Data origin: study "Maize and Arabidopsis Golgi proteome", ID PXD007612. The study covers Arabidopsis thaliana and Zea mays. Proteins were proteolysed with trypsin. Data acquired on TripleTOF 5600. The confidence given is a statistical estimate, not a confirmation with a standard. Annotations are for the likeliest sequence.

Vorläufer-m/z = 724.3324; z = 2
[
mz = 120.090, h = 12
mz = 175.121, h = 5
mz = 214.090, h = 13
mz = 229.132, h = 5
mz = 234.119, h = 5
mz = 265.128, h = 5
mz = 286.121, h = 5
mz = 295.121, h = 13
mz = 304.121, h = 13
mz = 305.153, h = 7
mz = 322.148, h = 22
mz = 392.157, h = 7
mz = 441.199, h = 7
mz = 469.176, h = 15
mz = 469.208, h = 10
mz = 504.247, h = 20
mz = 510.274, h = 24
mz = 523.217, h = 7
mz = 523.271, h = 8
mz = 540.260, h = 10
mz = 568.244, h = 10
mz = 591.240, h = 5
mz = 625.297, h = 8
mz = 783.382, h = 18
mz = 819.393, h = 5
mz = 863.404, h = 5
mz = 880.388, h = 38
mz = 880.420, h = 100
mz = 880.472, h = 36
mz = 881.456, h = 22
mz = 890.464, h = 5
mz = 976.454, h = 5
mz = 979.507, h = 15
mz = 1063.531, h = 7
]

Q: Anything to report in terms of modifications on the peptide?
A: Yes, namely oxidation on M4.

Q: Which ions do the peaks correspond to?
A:
mz,ion
175.121,y1
510.274,y4
625.297,y5
783.382,y7
880.420,y8
979.507,y9
322.148,b3
469.176,b4
568.244,b5
229.132,y2-17
863.404,y8-17
304.121,b3-18
504.247,b5-64
540.260,a5

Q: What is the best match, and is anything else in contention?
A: SSFM(+15.99)VPSADTYAR - very strong, 99%

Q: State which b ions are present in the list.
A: b3, b4 and b5.

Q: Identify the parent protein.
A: B-keto acyl reductase (glossy8, O24478, Zea mays), residues 256 to 268.

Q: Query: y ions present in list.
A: y1, y4, y5, y7, y8 and y9.